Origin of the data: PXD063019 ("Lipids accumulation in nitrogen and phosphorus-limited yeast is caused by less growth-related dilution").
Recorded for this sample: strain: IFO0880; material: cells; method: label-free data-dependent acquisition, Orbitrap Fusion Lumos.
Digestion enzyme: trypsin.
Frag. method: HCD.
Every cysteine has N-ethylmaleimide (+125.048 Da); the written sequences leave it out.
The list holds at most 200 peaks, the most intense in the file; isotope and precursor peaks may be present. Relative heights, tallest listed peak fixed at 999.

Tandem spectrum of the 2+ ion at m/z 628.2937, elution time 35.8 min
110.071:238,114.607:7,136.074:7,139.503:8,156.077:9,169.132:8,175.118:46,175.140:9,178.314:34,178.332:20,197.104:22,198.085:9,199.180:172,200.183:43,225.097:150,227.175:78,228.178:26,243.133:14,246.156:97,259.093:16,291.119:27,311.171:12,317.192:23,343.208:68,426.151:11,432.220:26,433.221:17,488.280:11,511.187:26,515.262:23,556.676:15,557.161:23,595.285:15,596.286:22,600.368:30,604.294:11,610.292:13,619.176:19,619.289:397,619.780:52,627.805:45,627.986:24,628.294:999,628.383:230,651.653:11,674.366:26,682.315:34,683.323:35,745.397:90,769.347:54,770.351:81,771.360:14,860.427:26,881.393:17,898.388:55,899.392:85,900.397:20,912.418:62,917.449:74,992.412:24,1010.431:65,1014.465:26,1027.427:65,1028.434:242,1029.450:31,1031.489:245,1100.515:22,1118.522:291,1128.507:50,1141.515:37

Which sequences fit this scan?
HSNGDAWLEAR
Conf.: 0.99
Not ruled out: none

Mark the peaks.
immonium H = 110.07 | y(1)+ = 175.12 | a(2)+ = 197.10 | b(2)+ = 225.10 | internal-LE = 243.13 | y(2)+ = 246.16 | y(4)+ = 488.28 | b(5)+ = 511.19 | precursor-H2O++ = 619.29 | precursor-NH3++ = 619.78 | precursor++ = 628.29 | y(5)+ = 674.37 | y(6)+ = 745.40 | y(7)+ = 860.43 | b(8)+ = 881.39 | y(8)+ = 917.45 | b(9)-H2O+ = 992.41 | b(9)+ = 1010.43 | y(9)-NH3+ = 1014.47 | y(9)+ = 1031.49 | y(10)-H2O+ = 1100.52 | y(10)+ = 1118.52

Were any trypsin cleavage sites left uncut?
It has none.

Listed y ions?
y1, y2, y4, y5, y6, y7, y8, y9 and y10.